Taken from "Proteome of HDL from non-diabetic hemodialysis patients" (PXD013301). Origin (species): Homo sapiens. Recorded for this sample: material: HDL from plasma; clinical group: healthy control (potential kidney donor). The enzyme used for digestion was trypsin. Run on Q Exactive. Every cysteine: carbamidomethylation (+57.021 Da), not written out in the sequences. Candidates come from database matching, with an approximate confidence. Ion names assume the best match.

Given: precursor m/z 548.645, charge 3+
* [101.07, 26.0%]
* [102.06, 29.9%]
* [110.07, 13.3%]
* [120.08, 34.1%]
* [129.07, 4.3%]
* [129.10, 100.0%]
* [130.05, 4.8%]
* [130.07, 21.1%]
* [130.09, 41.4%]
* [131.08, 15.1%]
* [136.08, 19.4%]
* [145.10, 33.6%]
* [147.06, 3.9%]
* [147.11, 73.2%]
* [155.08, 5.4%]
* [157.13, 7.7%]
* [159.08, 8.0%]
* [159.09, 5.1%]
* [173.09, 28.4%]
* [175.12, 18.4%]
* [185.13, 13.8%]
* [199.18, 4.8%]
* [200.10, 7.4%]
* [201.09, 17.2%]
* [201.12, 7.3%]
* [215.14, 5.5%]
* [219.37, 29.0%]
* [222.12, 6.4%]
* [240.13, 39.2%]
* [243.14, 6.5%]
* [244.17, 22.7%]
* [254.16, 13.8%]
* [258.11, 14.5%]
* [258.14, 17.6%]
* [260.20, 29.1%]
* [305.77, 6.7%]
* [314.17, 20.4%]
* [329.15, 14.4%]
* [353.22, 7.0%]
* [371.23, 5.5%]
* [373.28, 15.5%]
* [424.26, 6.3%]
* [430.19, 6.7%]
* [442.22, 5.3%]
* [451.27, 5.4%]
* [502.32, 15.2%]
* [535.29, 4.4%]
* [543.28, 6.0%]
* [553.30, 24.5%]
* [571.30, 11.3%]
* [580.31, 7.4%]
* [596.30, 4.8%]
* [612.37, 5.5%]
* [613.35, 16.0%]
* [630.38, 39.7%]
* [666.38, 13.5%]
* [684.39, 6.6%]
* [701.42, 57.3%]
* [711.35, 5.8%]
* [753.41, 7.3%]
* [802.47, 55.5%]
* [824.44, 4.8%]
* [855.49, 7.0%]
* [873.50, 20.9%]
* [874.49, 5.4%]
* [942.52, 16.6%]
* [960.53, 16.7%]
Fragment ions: 147.11 -> y1; 260.20 -> y2; 373.28 -> y3; 502.32 -> y4; 630.38 -> y5; 701.42 -> y6; 802.47 -> y7; 873.50 -> y8; 960.53 -> y9; 258.14 -> b2; 371.23 -> b3; 684.39 -> b6; 129.10 -> y1-18; 130.09 -> y1-17; 612.37 -> y5-18; 613.35 -> y5-17; 855.49 -> y8-18; 942.52 -> y9-18; 240.13 -> b2-18; 353.22 -> b3-18; 424.26 -> b4-18; 553.30 -> b5-18; 666.38 -> b6-18; 753.41 -> b7-18; 102.06 -> a1; 131.08 -> internal-SA-28; 145.10 -> internal-AT-28; 155.08 -> internal-AT-18; 157.13 -> internal-IA-28; 159.08 -> internal-SA; 173.09 -> internal-AT; 185.13 -> internal-IA; 200.10 -> internal-AQ; 201.09 -> internal-AE; 201.12 -> internal-LS; 215.14 -> internal-EL-28; 243.14 -> internal-EL; 258.11 -> internal-QE; 314.17 -> internal-IAE; 329.15 -> internal-AQE; 430.19 -> internal-TAQE; 101.07 -> Imm-Q
Candidate: EKIAELSATAQEIIK - 99%
Mods: none
Formula: C72H126N18O25
Intensity explained: 77%
Cleavages seen: 11 of 14
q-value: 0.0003
Order not shown by the fragments: E1-K2, A4-L6